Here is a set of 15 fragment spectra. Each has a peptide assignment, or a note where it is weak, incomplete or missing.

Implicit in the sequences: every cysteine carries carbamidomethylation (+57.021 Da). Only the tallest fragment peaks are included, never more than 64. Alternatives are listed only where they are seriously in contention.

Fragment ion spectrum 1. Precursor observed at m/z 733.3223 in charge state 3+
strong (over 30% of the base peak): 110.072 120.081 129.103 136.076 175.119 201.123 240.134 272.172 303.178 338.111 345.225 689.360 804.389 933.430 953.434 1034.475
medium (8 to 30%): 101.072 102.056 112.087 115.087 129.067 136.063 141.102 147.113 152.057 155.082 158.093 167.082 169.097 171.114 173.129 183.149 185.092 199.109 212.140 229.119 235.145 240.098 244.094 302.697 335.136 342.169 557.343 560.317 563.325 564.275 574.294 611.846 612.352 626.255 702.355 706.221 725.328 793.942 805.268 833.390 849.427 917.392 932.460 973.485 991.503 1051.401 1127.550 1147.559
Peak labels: 175.119 y(1) +R | 303.178 y(2) +Q | 833.390 y(6) | 932.460 y(7) +V | 158.093 y(1)-17 | 240.098 b(2)-17 | 101.072 a(1) | 244.094 internal ADG | 102.056 imm E | 110.072 imm H | 112.087 imm R-17 | 136.076 imm Y
ID: QQSADGY[+79.9663]LQGHVSEQWQR picked at isotope +1 (prob. 0.25); alternatively QQS[+79.9663]ADGYLQGHVSEQWQR picked at isotope +1 (prob. 0.15)
These differ only in where the modification sits.
Observed mass: 2196.945 Da (M+1 peak)

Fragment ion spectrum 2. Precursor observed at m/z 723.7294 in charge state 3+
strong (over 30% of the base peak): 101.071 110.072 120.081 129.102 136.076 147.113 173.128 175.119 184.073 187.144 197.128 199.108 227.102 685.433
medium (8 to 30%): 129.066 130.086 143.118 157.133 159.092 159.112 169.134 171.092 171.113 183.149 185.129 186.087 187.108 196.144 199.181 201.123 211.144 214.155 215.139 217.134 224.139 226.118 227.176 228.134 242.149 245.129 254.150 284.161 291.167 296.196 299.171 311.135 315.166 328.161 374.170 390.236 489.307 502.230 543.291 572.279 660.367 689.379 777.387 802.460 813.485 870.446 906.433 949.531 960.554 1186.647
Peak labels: 147.113 y(1) +K | 291.167 y(3) +GS | 390.236 y(4) +V | 489.307 y(5) +V | 685.433 y(7) +PV | 813.485 y(9) +GA | 960.554 y(10) +F | 1186.647 y(12) +PE | 328.161 b(3) +QAQ | 572.279 b(5) +PF | 870.446 b(8) +LGQ | 129.102 y(1)-18 | 130.086 y(1)-17 | 187.108 y(4)-17(2+) | 311.135 b(3)-17 | 101.071 a(1) | 226.118 internal GAP | 296.196 internal PVV | 299.171 internal LGQ | 374.170 internal PEF | 502.230 internal PEFGA | 543.291 internal PFLGQ | 120.081 imm F
ID: QAQPFLGQLPEFGAPVVVGSK (prob. 0.99)
Elemental formula: C101H157N25O28
Taxon: Neurospora crassa
Observed mass: 2168.166 Da
Residues whose order the peaks leave open: Q1-Q3, P4-F5, L6-Q8, P10-E11, G13-A14, P15-V16, G19-S20

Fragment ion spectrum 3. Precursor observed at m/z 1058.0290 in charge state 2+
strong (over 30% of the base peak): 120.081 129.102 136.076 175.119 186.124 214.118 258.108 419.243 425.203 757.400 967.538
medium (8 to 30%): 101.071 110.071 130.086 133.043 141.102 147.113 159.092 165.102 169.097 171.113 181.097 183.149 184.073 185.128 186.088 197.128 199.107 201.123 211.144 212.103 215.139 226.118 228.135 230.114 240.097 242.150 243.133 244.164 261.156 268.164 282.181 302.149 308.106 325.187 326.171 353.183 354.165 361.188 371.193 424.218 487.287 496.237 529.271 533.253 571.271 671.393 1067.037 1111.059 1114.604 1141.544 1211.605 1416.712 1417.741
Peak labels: 175.119 y(1) +R | 757.400 y(6) | 967.538 y(8) +PL | 1114.604 y(9) +F | 258.108 b(2) +QE | 371.193 b(3) +I | 240.097 b(2)-18 | 353.183 b(3)-18 | 354.165 b(3)-17 | 424.218 b(4)-18 | 425.203 b(4)-17 | 496.237 b(5)-17 | 101.071 a(1) | 230.114 a(2) | 120.081 imm F | 159.092 imm W
ID: QEIAAWSNTFPLPVE[+14.0157]GWR (prob. 0.35)
Observed mass: 2114.043 Da

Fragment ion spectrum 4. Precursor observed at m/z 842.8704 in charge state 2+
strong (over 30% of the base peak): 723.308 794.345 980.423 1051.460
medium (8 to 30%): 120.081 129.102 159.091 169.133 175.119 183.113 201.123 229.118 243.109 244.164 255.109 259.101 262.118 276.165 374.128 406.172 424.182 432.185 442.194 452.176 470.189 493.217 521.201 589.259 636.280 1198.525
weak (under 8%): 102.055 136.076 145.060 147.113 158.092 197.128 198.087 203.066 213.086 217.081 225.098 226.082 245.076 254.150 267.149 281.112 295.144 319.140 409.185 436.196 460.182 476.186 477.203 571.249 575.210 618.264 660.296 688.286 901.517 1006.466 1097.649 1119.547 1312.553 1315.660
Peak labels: 175.119 y(1) +R | 276.165 y(2) +T | 436.196 y(3) +C | 493.217 y(4) +G | 636.280 y(5) +E[+14.0157] | 723.308 y(6) +S | 794.345 y(7) +A | 980.423 y(8) +W | 1051.460 y(9) +A | 1198.525 y(10) +F | 229.118 b(2) +LD | 158.092 y(1)-17 | 476.186 y(4)-17 | 618.264 y(5)-18 | 470.189 b(5)-17 | 688.286 b(7)-17 | 201.123 a(2) | 145.060 internal SG | 203.066 internal DS | 259.101 internal SGN | 262.118 internal NF | 319.140 internal GNF | 374.128 internal DSGN | 406.172 internal SGNF | 120.081 imm F | 159.091 imm W
ID: LDSGNFAWASE[+14.0157]GCTR (prob. 0.90)
Elemental formula: C71H105N21O25S
Taxon: Neurospora crassa
Observed mass: 1683.726 Da
Residues whose order the peaks leave open: L1-D2, S3-N5

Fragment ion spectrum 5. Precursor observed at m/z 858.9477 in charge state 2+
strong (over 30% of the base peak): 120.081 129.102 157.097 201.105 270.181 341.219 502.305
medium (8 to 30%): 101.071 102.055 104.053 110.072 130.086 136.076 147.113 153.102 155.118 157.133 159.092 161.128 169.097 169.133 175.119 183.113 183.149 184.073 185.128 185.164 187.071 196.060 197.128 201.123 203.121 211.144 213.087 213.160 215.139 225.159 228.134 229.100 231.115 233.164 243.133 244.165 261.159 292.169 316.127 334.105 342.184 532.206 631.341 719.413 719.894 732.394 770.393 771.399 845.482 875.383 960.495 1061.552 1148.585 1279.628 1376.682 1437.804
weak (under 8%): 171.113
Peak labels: no assignments
ID: no peptide assigned
Observed mass: 1715.881 Da

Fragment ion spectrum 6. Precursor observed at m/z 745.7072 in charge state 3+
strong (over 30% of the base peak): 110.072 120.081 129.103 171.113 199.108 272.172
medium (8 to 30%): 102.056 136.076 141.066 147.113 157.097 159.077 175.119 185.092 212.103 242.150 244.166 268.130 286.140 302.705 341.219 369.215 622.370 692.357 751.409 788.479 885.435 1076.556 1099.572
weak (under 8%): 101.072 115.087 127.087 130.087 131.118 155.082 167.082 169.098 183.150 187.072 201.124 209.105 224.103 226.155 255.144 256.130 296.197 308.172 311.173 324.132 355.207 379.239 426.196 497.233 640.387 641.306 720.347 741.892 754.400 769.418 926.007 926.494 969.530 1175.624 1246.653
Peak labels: 175.119 y(1) +R | 272.172 y(2) +P | 720.347 y(6) | 199.108 b(2) +TP | 286.140 b(3) +S | 255.144 y(2)-17 | 355.207 y(3)-98 | 622.370 y(6)-98 | 751.409 y(7)-98 | 1076.556 y(10)-98 | 1175.624 y(11)-98 | 1246.653 y(12)-98 | 692.357 y(13)-98(2+) | 741.892 y(14)-98(2+) | 926.007 y(18)-98(2+) | 268.130 b(3)-18 | 171.113 a(2) | 127.087 internal GP-28 | 141.066 internal TG-18 | 155.082 internal GP | 157.097 internal PS-28 | 159.077 internal TG | 167.082 internal PS-18 | 185.092 internal PS | 187.072 internal EG | 209.105 internal HA | 256.130 internal PTG | 308.172 internal VHA | 324.132 internal HEG | 369.215 internal PTGI | 102.056 imm E | 110.072 imm H
ID: TPSPTGIVHAVSTHEGPIT[+79.9663]PR picked at isotope +1 (prob. 0.98)
Elemental formula: C94H153N28O33P
Taxon: Neurospora crassa
Observed mass: 2234.100 Da (M+1 peak)
Residues whose order the peaks leave open: T1-P2, P4-E15, G16-T19

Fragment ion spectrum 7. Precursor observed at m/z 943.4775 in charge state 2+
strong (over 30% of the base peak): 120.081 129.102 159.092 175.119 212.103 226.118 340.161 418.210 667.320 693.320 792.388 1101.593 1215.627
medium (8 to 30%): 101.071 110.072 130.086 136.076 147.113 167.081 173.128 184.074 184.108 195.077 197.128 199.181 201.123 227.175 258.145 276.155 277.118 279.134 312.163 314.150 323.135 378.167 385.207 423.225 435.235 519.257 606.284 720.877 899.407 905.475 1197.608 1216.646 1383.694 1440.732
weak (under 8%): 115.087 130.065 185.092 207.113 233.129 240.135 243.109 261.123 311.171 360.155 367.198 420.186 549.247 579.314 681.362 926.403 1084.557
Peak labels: no assignments
ID: no peptide assigned
Observed mass: 1884.940 Da

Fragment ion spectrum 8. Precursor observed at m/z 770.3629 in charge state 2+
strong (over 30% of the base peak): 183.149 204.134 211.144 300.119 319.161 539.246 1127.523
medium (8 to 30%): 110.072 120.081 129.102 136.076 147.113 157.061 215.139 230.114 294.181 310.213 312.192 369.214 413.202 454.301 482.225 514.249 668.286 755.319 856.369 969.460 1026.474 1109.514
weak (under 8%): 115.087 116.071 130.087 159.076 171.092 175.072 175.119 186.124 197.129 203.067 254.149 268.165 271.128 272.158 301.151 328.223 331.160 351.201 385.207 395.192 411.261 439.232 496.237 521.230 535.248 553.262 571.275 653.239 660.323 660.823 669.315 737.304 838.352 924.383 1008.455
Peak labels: 147.113 y(1) +K | 204.134 y(2) +G | 319.161 y(3) +N[+0.9840] | 482.225 y(4) +Y | 539.246 y(5) +G | 668.286 y(6) +E | 755.319 y(7) +S | 856.369 y(8) +T | 969.460 y(9) +L | 1026.474 y(10) +G | 1127.523 y(11) +T | 203.067 b(2) +SD | 300.119 b(3) +P | 413.202 b(4) +L | 514.249 b(5) +T | 571.275 b(6) +G | 129.102 y(1)-18 | 130.087 y(1)-17 | 186.124 y(2)-18 | 301.151 y(3)-18 | 737.304 y(7)-18 | 838.352 y(8)-18 | 1008.455 y(10)-18 | 1109.514 y(11)-18 | 660.323 y(13)-18(2+) | 660.823 y(13)-17(2+) | 395.192 b(4)-18 | 496.237 b(5)-18 | 553.262 b(6)-18 | 175.072 a(2) | 385.207 a(4) | 159.076 internal TG | 183.149 internal PL-28 | 197.129 internal LT-18 | 211.144 internal PL | 215.139 internal LT | 254.149 internal LTG-18 | 272.158 internal LTG | 294.181 internal PLT-18 | 312.192 internal PLT | 369.214 internal PLTG | 136.076 imm Y
ID: SDPLTGLTSEGYN[+0.9840]GK (prob. 0.99)
Elemental formula: C65H102N16O27
Taxon: Neurospora crassa
Observed mass: 1538.711 Da
Residues whose order the peaks leave open: S1-D2

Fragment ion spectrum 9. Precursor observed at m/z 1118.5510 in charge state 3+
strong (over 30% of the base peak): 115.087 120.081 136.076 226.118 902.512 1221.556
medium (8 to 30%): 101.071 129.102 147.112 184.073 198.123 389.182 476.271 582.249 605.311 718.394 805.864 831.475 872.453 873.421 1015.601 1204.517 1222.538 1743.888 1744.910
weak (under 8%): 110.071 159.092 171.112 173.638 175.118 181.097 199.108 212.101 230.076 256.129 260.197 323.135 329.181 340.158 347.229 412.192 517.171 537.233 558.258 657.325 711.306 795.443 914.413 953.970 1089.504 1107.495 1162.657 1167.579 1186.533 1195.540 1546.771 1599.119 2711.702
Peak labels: 147.112 y(1) +K | 260.197 y(2) +L | 347.229 y(3) +S | 476.271 y(4) +E | 605.311 y(5) +E | 718.394 y(6) +L | 831.475 y(7) +L | 902.512 y(8) +A | 1015.601 y(9) +L | 1162.657 y(10) +F | 1743.888 y(16) | 872.453 y(16)(2+) | 953.970 y(17)(2+) +Y | 1167.579 y(21)(2+) | 558.258 b(4) | 657.325 b(5) +V | 873.421 b(7) +TD | 1107.495 b(9) +FS | 1222.538 b(10) +N[+0.9840] | 805.864 b(13)(2+) +PQY | 129.102 y(1)-18 | 412.192 b(3)-18 | 1089.504 b(9)-18 | 1204.517 b(10)-18 | 171.112 internal PT-28 | 181.097 internal PT-18 | 198.123 internal PQ-28 | 199.108 internal PT | 212.101 internal PN | 226.118 internal PQ | 230.076 internal ND | 256.129 internal PTG | 329.181 internal QVT | 389.182 internal PQY | 582.249 internal PTGPND | 101.071 imm Q | 120.081 imm F | 136.076 imm Y | 159.092 imm W
ID: KWDQVTDFSN[+0.9840]PQYPTGPNDFLALLEESLK (prob. 0.45); alternatively KWDQVTDFSNPQYPTGPNDFLALLEESLK picked at isotope +1 (prob. 0.35); alternatively KWDQVTDFSNPQ[+0.9840]YPTGPNDFLALLEESLK (prob. 0.05)
The 1 Da shift has two readings: isotope or deamidation.
Taxon: Neurospora crassa
Observed mass: 3352.631 Da

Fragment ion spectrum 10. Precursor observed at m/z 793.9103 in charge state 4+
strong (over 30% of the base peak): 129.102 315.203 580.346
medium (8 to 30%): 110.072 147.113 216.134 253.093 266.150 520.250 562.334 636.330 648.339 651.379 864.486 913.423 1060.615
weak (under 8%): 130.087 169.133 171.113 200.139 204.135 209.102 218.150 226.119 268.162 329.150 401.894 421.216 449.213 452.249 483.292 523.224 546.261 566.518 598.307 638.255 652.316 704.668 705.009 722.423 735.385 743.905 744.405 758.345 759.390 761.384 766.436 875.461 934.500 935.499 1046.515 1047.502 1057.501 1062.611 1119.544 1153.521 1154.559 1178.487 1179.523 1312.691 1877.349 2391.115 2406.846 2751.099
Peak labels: 147.113 y(1) +K | 218.150 y(2) +A | 315.203 y(3) +P | 580.346 y(6) +PPA | 651.379 y(7) +A | 722.423 y(8) +A | 864.486 y(10) +AA | 1060.615 y(12) +PV | 1312.691 y(14) +HD | 1119.544 y(24)(2+) | 483.292 b(5) | 735.385 b(7) +DH | 934.500 b(9) +AK | 421.216 b(12)(3+) +PTE | 704.668 b(21)(3+) | 1154.559 b(23)(2+) +PV | 129.102 y(1)-18 | 130.087 y(1)-17 | 200.139 y(2)-18 | 648.339 y(14)-17(2+) | 1047.502 b(21)-18(2+) | 171.113 internal VA | 209.102 internal HA | 216.134 internal SK | 253.093 internal DH | 266.150 internal APP | 449.213 internal PVDH | 520.250 internal PVDHA | 110.072 imm H | 705.009 b(21)(3+) isotope | 935.499 b(9) isotope
ID: ASKPVDHAKPTEAAADAAQHDPVAAAAPPAPAK picked at isotope +1 (prob. 0.90)
Elemental formula: C138H219N41O45
Taxon: Neurospora crassa
Observed mass: 3171.612 Da (M+1 peak)
Residues whose order the peaks leave open: A1-V5, D6-H7, A8-K9, P10-E12, A13-Q19, H20-D21, P22-V23, P28-A30

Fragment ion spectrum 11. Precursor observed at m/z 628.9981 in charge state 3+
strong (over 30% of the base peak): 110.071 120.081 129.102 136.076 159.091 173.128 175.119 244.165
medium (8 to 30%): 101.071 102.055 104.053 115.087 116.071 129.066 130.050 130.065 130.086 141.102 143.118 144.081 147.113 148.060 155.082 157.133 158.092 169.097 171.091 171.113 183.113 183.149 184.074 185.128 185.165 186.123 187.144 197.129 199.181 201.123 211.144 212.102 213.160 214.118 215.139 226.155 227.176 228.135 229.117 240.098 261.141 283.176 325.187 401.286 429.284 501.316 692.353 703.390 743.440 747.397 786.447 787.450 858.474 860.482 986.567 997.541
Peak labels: 175.119 y(1) +R | 501.316 y(4) +VVQ | 743.440 y(6) +LE | 858.474 y(7) +D | 986.567 y(8) +K | 158.092 y(1)-17 | 240.098 b(2)-18 | 102.055 a(1) | 101.071 imm Q
ID: EQTPEEALKDLEVVQR picked at isotope +1 (prob. 0.80)
Observed mass: 1883.972 Da (M+1 peak)

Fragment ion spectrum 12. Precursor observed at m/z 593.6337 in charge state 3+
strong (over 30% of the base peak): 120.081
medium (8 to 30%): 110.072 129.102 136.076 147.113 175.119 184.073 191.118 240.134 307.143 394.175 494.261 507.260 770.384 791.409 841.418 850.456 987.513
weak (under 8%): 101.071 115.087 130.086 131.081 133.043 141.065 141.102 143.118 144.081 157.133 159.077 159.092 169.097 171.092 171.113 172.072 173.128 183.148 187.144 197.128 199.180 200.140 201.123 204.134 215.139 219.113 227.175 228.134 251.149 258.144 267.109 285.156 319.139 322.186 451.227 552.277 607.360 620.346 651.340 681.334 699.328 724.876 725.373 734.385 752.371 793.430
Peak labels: no assignments
ID: not identified
Observed mass: 1777.879 Da

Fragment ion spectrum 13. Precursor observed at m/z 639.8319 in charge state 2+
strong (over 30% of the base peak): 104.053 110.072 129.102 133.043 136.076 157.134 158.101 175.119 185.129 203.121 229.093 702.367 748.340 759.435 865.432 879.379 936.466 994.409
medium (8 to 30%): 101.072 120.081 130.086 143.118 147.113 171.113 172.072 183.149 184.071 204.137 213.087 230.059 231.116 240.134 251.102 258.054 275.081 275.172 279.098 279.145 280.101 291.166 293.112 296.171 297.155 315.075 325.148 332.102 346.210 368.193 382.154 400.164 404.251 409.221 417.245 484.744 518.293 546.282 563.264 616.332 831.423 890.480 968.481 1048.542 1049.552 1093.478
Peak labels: 147.113 y(1) +K | 275.172 y(3) +GA | 346.210 y(4) +A | 417.245 y(5) +A | 518.293 y(6) +T | 759.435 y(9) +GAI | 890.480 y(10) +M | 1048.542 y(12) +GT | 231.116 b(2) +MV | 129.102 y(1)-18 | 130.086 y(1)-17 | 203.121 a(2) | 104.053 imm M | 1049.552 y(12) isotope
ID: MVGTMGAITAAGAK (prob. 0.99)
Elemental formula: C53H95N15O17S2
Taxon: Neurospora crassa
Observed mass: 1277.649 Da
Residues whose order the peaks leave open: M1-V2, G3-T4, G6-I8, G12-A13

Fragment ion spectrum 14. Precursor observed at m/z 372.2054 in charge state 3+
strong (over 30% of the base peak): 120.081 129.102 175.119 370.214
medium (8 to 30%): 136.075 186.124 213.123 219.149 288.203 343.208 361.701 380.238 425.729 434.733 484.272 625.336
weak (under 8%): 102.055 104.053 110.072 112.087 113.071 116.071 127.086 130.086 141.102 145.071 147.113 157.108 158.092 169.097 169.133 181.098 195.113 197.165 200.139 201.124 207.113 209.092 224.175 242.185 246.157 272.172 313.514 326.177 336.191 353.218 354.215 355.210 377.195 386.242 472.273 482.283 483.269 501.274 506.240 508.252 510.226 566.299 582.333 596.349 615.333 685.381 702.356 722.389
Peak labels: 175.119 y(1) +R | 246.157 y(2) +A | 343.208 y(3) +P | 370.214 y(6)(2+) +PE[+14.0157]R | 434.733 y(7)(2+) +E | 484.272 y(8)(2+) +V | 157.108 y(1)-18 | 158.092 y(1)-17 | 326.177 y(3)-17 | 482.283 y(4)-17 | 625.336 y(5)-17 | 722.389 y(6)-17 | 361.701 y(6)-17(2+) | 425.729 y(7)-18(2+) | 219.149 a(2) | 141.102 internal PA-28 | 169.097 internal PA | 102.055 imm E | 112.087 imm R-17 | 120.081 imm F
ID: FVEPE[+14.0157]RPAR (prob. 0.75); alternatively FVEPER[+14.0157]PAR (prob. 0.10)
These differ only in where the modification sits.
Taxon: Neurospora crassa
Observed mass: 1113.594 Da

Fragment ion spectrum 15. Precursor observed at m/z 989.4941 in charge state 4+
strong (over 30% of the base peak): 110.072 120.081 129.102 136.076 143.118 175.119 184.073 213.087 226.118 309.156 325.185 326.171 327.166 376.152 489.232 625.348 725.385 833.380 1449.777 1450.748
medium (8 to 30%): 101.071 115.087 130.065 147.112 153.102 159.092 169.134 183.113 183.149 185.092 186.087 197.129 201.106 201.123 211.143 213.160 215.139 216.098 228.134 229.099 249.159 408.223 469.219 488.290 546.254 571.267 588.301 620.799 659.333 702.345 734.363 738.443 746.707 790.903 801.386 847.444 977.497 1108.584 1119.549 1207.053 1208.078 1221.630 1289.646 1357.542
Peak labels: 175.119 y(1) +R | 488.290 y(4) +ANK | 625.348 y(5) +H | 738.443 y(6) +I | 1108.584 y(9) +NQQ | 1449.777 y(12) +PML | 725.385 y(12)(2+) | 790.903 y(13)(2+) +M | 847.444 y(14)(2+) +L | 1119.549 y(19)(2+) | 746.707 y(19)(3+) | 546.254 b(5) | 659.333 b(6) +I | 153.102 b(2)-18 | 143.118 a(2) | 309.156 internal PQT-18 | 326.171 internal IPD | 327.166 internal PQT | 489.232 internal IPDY | 588.301 internal PDYIV | 101.071 imm Q | 110.072 imm H | 136.076 imm Y
ID: GIPDYIVN[+0.9840]MPQTVLSSPMGQMLMPMLNQQIHANKR picked at isotope +1 (prob. 0.45); alternatively GIPDYIVNMPQTVLSSPMGQMLMPMLNQQIHANKR picked at isotope +2 (prob. 0.30); alternatively GIPDYIVNMPQ[+0.9840]TVLSSPMGQMLMPMLNQQIHANKR picked at isotope +1 (prob. 0.15)
The 1 Da shift has two readings: isotope or deamidation.
Taxon: Neurospora crassa
Observed mass: 3953.947 Da (M+1 peak)

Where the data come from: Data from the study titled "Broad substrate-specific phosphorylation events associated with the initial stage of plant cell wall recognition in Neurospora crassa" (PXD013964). Source species: Neurospora crassa. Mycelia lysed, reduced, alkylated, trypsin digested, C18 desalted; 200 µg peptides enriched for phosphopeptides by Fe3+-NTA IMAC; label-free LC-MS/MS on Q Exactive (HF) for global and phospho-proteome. Digestion protease: trypsin.